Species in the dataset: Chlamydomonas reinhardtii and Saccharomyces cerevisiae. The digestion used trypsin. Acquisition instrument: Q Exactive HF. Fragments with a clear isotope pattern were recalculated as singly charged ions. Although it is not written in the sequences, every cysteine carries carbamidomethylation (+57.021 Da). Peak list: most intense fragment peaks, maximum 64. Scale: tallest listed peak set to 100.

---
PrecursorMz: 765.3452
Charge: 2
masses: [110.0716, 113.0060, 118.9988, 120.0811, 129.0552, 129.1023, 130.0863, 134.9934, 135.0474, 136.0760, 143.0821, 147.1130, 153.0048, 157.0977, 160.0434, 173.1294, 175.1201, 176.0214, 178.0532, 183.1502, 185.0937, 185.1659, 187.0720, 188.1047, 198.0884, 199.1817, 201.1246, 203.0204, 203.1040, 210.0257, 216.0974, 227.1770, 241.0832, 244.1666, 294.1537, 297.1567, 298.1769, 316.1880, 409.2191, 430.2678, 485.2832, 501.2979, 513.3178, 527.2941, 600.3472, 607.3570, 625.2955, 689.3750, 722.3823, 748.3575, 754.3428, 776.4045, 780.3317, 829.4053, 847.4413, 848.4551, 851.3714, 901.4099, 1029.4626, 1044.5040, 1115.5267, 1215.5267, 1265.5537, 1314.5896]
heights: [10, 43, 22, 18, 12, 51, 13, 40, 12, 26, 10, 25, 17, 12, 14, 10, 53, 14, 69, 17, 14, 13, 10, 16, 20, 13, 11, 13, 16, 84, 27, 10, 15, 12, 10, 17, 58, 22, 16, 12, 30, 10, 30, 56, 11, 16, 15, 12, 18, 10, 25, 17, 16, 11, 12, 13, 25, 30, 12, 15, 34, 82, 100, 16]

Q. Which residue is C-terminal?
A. Arginine, written R.

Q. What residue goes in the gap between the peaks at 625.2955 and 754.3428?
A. The difference is 129.0473, which corresponds to glutamate (E), residue mass 129.0426.

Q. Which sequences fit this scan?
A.
  NTVGEQFETDSFR (prob. 0.99)

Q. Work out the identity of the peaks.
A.
120.0811	Imm-F
175.1201	y1
188.1047	a2
198.0884	b2-H2O
216.0974	b2
297.1567	b3-H2O
409.2191	y3
625.2955	y5
754.3428	y6
901.4099	y7
1029.4626	y8
1215.5267	y10
1314.5896	y11

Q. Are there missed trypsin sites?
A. No missed sites.

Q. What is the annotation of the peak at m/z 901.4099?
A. m/z 901.4099 represents y7, namely the last 7 residues (FETDSFR), charge 1+.